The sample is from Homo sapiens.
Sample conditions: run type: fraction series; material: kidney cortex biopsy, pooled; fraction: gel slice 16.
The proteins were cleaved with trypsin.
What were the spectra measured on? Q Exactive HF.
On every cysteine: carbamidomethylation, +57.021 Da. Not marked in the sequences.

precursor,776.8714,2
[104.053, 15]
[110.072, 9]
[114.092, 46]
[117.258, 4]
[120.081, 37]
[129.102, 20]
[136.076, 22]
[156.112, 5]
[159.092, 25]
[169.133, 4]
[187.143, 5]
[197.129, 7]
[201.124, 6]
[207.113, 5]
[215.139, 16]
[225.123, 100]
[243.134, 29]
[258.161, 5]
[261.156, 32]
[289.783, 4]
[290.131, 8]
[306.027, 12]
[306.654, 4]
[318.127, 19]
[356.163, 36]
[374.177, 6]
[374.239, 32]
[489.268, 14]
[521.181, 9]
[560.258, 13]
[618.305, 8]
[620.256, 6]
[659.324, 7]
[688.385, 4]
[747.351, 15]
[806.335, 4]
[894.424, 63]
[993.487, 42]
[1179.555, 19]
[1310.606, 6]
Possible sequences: {"(ac)-VTMWVFEEDIGGK": "85%"}
Explained intensity: 84% | Bonds covered: 9 of 12 | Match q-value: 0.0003 | Measured neutral mass: 1551.728 Da | Stretches of unproven order: V1-T2, G11-K13
Marked peaks:
  261.156 y3
  374.239 y4
  489.268 y5
  618.305 y6
  747.351 y7
  894.424 y8
  993.487 y9
  1179.555 y10
  1310.606 y11
  243.134 b2
  374.177 b3
  560.258 b4
  659.324 b5
  129.102 y1-H2O
  225.123 b2-H2O
  356.163 b3-H2O
  114.092 a1
  215.139 a2
  290.131 int(MW-CO)
  318.127 int(MW)
  104.053 imm. M
  120.081 imm. F
  159.092 imm. W